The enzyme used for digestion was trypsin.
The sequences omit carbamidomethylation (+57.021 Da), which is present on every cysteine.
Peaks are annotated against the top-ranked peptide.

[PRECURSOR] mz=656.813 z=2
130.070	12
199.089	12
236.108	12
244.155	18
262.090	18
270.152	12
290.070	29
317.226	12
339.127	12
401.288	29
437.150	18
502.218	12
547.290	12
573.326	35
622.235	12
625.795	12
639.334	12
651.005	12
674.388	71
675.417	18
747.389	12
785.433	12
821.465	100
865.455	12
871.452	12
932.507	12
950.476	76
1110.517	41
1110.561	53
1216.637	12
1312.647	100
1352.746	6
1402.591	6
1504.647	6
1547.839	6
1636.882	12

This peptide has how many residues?
11 amino acid residues.

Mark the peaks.
y3 401.288; y5 573.326; y6 674.388; y7 821.465; y8 950.476; y9 1110.517; y8-H2O 932.507; internal-TC 262.090; internal-CEF 437.150

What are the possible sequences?
TTCEFTGDILR
ID confidence: 0.99
Other contenders: none